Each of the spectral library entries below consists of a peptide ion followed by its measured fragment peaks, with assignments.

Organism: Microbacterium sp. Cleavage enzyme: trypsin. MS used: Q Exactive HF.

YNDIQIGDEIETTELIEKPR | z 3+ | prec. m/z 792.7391
    169.134		7
    171.113		20 int IG
    173.055		7 int GD
    175.119		13 y1
    197.128		9
    201.123		24 int DI-CO
    213.315		9
    214.155		21 int IQ-CO
    229.118		8 int DI
    230.077		23 int ND
    233.091		28
    240.135		7
    242.150		35 int IQ
    261.087		11 b2-NH3
    272.171		31 y2
    278.114		52 b2
    286.137		7 int IGD
    302.097		25 int GDE
    343.163		9 int NDI
    345.139		7
    357.177		11 int DIQ
    376.114		25 b3-NH3
    393.140		100 b3
    400.267		22 y3
    414.202		8
    415.185		7 int IGDE
    461.204		11
    478.226		9 a4
    506.224		10 b4
    526.213		7
    529.310		23 y4
    642.394		9 y5
    755.472		8 y6
    884.510		9 y7
    902.445		14
    985.573		13 y8
    1086.618		34 y9
    1215.658		48 y10
    1629.823		22 y14
Estimated confidence: very strong, 99%

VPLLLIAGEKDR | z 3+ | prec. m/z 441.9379
    98.060		4
    102.055		5 imm(E)
    110.071		3
    112.088		4 imm(R-NH3)
    120.081		7
    129.102		17
    136.075		4
    158.092		4 y1-NH3
    169.133		24 a2
    175.119		52 y1
    183.149		100
    185.129		4
    197.128		15 b2
    199.180		88
    211.144		68
    227.175		77
    244.166		20
    258.124		4
    324.228		45 int PLL
    340.259		16 int LLL
    355.196		6
    409.316		6
    418.240		13 y3
    424.258		6
    437.313		17 int PLLL
    550.396		5 int PLLLI
    604.306		50 y5
    675.343		69 y6
    788.425		46 y7
    901.511		28 y8
    1014.585		6 y9
Estimated confidence: very strong, 99%

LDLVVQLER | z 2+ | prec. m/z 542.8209
    84.081		4
    86.097		100 imm(L/I)
    120.081		3
    129.102		3
    147.113		3
    175.119		14 y1
    183.112		4
    185.165		12 int LV-CO
    201.124		10 a2
    213.161		5 int LV
    213.299		3
    228.136		3 int VQ
    229.119		18 b2
    328.184		3
    342.203		5 b3
    395.265		4
    417.243		4 y3
    545.307		11 y4
    550.299		3
    644.373		36 y5
    743.444		25 y6
    856.524		13 y7
    971.551		5 y8
Estimated confidence: very strong, 99%

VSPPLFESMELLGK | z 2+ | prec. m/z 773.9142
    120.081		100 imm(F)
    129.103		70 y1-H2O
    130.087		22 y1-NH3
    136.076		20
    147.113		18 y1
    175.119		67
    183.150		48 int PL-CO
    185.165		20
    204.135		84 y2
    211.144		16 int PL
    233.164		17 int LF-CO
    261.158		14 int LF
    302.525		31
    308.198		17 int PPL
    317.218		26 y3
    680.860		46 y12++
    906.470		15 y8
    931.428		16
    1044.500		22
    1053.525		48 y9
    1157.600		18
    1166.598		23 y10
    1263.660		57 y11
Estimated confidence: very strong, 99%